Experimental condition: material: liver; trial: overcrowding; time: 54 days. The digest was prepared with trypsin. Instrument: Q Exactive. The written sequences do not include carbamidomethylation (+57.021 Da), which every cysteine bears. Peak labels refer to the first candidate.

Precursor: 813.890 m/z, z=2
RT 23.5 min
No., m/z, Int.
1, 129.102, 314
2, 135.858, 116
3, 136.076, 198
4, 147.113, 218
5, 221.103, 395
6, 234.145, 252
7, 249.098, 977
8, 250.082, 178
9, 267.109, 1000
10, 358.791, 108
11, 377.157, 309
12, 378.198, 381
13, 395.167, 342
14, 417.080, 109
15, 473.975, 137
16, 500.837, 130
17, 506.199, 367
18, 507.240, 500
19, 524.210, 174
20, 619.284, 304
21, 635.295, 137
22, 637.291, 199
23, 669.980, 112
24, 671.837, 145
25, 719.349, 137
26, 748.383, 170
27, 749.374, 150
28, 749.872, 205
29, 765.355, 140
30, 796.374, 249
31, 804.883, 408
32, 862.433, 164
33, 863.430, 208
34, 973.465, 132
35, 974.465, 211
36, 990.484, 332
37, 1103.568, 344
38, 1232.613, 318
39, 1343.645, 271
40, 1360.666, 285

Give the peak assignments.
y1 = 147.113 | y2 = 234.145 | y4 = 378.198 | y5 = 507.240 | y6 = 635.295 | y7 = 748.383 | y8 = 862.433 | y9 = 990.484 | y10 = 1103.568 | y11 = 1232.613 | y12 = 1360.666 | y13²⁺ = 749.374 | b2 = 267.109 | b3 = 395.167 | b4 = 524.210 | b5 = 637.291 | b6 = 765.355 | y1-H2O = 129.102 | y9-NH3 = 973.465 | y12-NH3 = 1343.645 | y12-H2O²⁺ = 671.837 | b2-H2O = 249.098 | b3-H2O = 377.157 | b4-H2O = 506.199 | b5-H2O = 619.284 | b8-H2O = 974.465 | parent-H2O²⁺ = 804.883 | y13²⁺ iso1 = 749.872

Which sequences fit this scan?
- EHQELQNLQESGSK	very high, 99%

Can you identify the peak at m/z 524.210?
Ion b4 is the peak at m/z 524.210: the first 4 residues (EHQE), charge 1+.